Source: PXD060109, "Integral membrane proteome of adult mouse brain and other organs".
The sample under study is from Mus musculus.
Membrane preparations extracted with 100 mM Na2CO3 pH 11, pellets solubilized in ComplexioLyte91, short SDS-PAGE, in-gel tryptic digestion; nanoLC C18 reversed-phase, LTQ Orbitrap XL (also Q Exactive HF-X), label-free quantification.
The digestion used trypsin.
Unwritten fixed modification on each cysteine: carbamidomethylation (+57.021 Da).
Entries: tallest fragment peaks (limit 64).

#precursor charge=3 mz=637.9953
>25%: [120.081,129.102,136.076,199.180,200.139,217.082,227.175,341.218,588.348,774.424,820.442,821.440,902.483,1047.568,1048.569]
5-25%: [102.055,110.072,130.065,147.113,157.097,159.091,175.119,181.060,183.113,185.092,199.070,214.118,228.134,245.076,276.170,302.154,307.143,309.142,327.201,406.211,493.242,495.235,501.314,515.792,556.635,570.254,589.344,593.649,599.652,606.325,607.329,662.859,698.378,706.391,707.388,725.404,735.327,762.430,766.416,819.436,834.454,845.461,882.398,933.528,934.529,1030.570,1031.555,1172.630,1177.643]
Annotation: immonium E (102.055); immonium F (120.081); immonium W (159.091); y1 (175.119); a2 (217.082); b2 (245.076); internal NVL (327.201); y4 (501.314); y9++ (515.792); y15+++ (556.635); b6-H2O (570.254); y5 (588.348); y16+++ (599.652); y11++ (662.859); y12++ (698.378); b7 (735.327); y13++ (762.430); y6 (774.424); y15++ (834.454); y7 (845.461); b8 (882.398); y8 (902.483); y9 (1030.570); y10 (1177.643)
Assignment: DEGSKAFFKGAWSNVLR, 99%
Modifications: none
Calculated monoisotopic mass: 1910.9639 Da
Share of listed intensity explained: 40%
Backbone bonds with an ion: 13 of 16
Taxon: Mus musculus
Probable second peptide in the scan: LININVLSVCK/2 at m/z 636.87, with y1 (147.113); b2 (227.175); y2 (307.143); b3 (341.218); y3 (406.211); y4 (493.242); y5 (606.325); y7 (819.436)